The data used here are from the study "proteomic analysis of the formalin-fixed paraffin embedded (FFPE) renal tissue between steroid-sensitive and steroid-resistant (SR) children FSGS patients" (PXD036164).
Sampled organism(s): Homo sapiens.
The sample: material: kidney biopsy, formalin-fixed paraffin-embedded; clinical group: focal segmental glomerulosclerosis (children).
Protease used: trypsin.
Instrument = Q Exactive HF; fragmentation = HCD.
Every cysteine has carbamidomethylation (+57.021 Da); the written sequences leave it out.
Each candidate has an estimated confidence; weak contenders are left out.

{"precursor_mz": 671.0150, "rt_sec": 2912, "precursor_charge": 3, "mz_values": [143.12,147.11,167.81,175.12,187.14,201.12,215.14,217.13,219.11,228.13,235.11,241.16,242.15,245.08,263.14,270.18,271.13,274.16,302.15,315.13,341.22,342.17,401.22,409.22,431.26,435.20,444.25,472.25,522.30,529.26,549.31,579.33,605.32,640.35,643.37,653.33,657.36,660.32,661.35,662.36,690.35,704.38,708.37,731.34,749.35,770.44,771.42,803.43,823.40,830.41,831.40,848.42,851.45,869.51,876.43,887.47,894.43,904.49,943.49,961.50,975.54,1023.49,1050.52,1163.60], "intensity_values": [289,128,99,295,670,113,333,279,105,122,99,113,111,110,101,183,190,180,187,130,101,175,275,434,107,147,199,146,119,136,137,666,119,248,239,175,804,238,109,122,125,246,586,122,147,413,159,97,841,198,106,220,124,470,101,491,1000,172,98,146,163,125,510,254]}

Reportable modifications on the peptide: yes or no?
Yes, the following: formylation on K10.

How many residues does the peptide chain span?
Residue count: 18.

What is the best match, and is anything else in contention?
TIAQDYGVLK(fo)ADEGISFR (fairly confident, 90%)

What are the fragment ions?
y1 = 175.12, y3 = 409.22, y4 = 522.30, y5 = 579.33, y6 = 708.37, y7 = 823.40, y8 = 894.43, y9 = 1050.52, y10 = 1163.60, b2 = 215.14, b5 = 529.26, b7 = 749.35, b8 = 848.42, b9 = 961.50, y6-18 = 690.35, y8-18 = 876.43, b7-18 = 731.34, b8-18 = 830.41, b8-17 = 831.40, b9-18 = 943.49, a2 = 187.14, IS internal = 201.12, K(fo)A internal = 228.13, DE internal = 245.08, LK(fo) internal = 270.18, AQD internal = 315.13, LK(fo)A internal = 341.22

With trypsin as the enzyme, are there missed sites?
None.